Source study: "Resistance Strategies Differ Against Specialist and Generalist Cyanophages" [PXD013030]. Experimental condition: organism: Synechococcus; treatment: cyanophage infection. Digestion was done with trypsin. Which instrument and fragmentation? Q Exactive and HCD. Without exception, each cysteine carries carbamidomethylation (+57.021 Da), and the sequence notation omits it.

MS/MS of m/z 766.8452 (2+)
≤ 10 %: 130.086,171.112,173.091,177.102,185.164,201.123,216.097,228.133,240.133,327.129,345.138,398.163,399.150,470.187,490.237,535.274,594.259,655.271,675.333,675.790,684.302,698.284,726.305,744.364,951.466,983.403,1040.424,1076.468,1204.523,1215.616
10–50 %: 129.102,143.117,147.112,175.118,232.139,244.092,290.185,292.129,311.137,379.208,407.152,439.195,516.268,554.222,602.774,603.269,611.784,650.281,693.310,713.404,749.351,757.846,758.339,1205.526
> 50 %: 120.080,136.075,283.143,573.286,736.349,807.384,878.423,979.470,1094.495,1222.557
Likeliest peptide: FYQDTAAYGHFGR
Match probability: 99%
Mods: none
Molecular formula: C71H93N19O20
Monoisotopic mass: 1531.6844 Da
Error: -5.6 ppm
Intensity explained: 81%
Neutral mass: 1531.676 Da
Order taken from the database: none
Peak annotations:
120.080	imm. F
136.075	imm. Y
173.091	internal TA
175.118	y1
216.097	internal QD-CO
232.139	y2
244.092	internal QD
283.143	a2
292.129	internal YQ
311.137	b2
327.129	internal QDT-H2O
345.138	internal QDT
379.208	y3
407.152	internal YQD
439.195	b3
490.237	y9^2
516.268	y4
554.222	b4
573.286	y5
602.774	y11-H2O^2
603.269	y11-NH3^2
611.784	y11^2
655.271	b5
684.302	y12-H2O^2
693.310	y12^2
726.305	b6
736.349	y6
757.846	precursor-H2O^2
758.339	precursor-NH3^2
807.384	y7
878.423	y8
979.470	y9
1094.495	y10
1205.526	y11-NH3
1222.557	y11